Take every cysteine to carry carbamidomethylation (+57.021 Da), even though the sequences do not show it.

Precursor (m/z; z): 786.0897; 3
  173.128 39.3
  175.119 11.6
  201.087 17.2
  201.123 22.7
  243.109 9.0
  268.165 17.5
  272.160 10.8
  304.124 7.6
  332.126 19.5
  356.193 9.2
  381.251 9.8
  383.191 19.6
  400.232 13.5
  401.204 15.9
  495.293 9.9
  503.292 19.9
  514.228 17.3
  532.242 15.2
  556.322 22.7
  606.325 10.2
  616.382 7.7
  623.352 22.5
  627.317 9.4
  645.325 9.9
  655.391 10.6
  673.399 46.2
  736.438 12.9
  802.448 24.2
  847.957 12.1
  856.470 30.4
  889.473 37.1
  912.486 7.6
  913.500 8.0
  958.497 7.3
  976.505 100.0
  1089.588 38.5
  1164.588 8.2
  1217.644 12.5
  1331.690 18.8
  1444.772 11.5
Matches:
1. SIAEMLPGILNQLSSEGLTNLR 0.99
Chemical formula: C101H174N28O34S | Calculated monoisotopic mass: 2355.2468 Da | Precursor mass error: +0.2 ppm | Share of listed intensity explained: 89% | Cleavages seen: 16 of 21 | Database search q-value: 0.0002 | Residues the ladder does not order: S1-I2, P7-I9, T19-L21
Fragment annotation:
173.128 a2
175.119 y1
201.087 int AE
201.123 b2
243.109 int NQ
268.165 int LPG
272.160 b3
332.126 int AEM
356.193 int LNQ
381.251 int LPGI
383.191 b4-H2O
401.204 b4
495.293 int PGILN
503.292 y4
514.228 b5-H2O
532.242 b5
616.382 y5
623.352 int PGILNQ
627.317 b6-H2O
645.325 b6
655.391 y6-H2O
673.399 y6
802.448 y7
847.957 y16-NH3++
856.470 y16++
889.473 y8
912.486 b9
958.497 y9-H2O
976.505 y9
1089.588 y10
1217.644 y11
1331.690 y12
1444.772 y13

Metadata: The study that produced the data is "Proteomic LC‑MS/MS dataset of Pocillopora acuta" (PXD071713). This one is from Pocillopora acuta. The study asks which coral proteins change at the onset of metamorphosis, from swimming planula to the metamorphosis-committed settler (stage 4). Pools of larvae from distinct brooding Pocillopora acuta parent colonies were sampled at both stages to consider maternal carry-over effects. Sample details: material: whole larvae (pool of 10); time: stage 4 settler. The proteins underwent trypsin digestion. These are HCD spectra acquired on Q Exactive HF.